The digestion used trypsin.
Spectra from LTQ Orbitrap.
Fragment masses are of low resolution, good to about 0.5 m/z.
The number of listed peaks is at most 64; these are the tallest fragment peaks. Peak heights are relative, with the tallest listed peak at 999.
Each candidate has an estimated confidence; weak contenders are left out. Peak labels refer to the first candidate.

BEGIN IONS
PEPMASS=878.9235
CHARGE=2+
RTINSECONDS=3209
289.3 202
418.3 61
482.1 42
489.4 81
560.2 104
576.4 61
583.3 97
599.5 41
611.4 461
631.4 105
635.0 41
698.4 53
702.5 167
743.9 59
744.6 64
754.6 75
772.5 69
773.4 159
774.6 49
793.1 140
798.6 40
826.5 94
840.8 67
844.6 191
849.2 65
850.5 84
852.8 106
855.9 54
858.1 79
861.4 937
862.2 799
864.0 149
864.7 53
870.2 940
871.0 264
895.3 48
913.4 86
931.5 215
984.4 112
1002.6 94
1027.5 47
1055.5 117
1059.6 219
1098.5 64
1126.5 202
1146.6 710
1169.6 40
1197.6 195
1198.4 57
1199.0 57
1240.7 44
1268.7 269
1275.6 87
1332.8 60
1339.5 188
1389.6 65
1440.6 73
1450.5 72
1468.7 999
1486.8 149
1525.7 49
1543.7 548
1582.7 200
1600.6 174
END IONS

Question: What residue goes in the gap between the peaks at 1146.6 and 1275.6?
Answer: That is a gap of 129.0, so it matches glutamate (E) (residue mass 129.0).

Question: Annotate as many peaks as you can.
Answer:
mz,ion
289.3,y3
418.3,y4
489.4,y5
560.2,y6
631.4,y7
702.5,y8
773.4,y9
844.6,y10
931.5,y11
1002.6,y12
1059.6,y13
1146.6,y14
1275.6,y15
1332.8,y16
1389.6,y17
1486.8,y18
743.9,y18++
1543.7,y19
772.5,y19++
850.5,y20++
482.1,b6
611.4,b7
698.4,b8
826.5,b10
913.4,b11
984.4,b12
1055.5,b13
1126.5,b14
1197.6,b15
599.5,b15++
1268.7,b16
635.0,b16++
1468.7,b18
1582.7,b20
895.3,b11-H2O
583.3,a7
1027.5,a13
1098.5,a14
1169.6,a15
1240.7,a16
1440.6,a18
870.2,precursor-H2O++
774.6,y9 13C
1198.4,b15 13C

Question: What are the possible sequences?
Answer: GRGPGGESGASAAAAAAEGGR
Probability correct: 0.99
Other candidates: none

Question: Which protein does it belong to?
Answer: Major ampullate spidroin 3B variant 1 (MaSp3B1, A0A8X6WL15), residues 1959 to 1979 (shared; other genes: 1).